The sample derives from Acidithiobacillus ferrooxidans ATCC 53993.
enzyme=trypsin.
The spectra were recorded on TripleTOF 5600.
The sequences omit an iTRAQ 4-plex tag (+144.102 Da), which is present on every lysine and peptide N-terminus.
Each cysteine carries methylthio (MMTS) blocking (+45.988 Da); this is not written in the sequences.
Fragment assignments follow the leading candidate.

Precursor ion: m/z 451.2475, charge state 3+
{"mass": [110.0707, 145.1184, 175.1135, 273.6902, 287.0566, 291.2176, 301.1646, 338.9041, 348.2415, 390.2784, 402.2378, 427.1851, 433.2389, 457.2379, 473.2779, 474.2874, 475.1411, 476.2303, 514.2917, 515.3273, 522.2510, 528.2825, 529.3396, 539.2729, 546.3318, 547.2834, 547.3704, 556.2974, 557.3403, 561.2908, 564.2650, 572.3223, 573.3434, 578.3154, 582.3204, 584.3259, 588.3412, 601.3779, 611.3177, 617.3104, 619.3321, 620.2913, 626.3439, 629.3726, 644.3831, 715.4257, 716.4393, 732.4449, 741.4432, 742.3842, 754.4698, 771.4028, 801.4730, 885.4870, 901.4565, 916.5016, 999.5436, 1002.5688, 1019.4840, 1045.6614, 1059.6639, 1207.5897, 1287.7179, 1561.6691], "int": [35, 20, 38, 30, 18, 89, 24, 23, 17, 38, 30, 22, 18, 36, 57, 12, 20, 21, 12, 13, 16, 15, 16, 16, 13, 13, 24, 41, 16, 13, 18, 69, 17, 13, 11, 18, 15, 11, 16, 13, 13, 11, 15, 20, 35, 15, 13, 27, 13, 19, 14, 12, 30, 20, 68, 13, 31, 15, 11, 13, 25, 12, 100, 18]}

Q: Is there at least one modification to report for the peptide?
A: Yes. The peptide carries the following: oxidation on M1.

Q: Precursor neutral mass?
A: It comes to 1350.721 Da, via (m/z − 1.00728) × 3.

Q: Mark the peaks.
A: 291.2176 y1; 390.2784 y2; 732.4449 y5; 473.2779 y7 2+; 620.2913 b4; 644.3831 y4-NH3; 715.4257 y5-NH3; 522.2510 b8-H2O 2+

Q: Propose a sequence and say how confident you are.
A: M[+15.9949]DNVADRVK
How sure: 0.95

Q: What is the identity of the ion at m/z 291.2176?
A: That peak, m/z 291.2176, is y1: the last residue (K), charge 1+.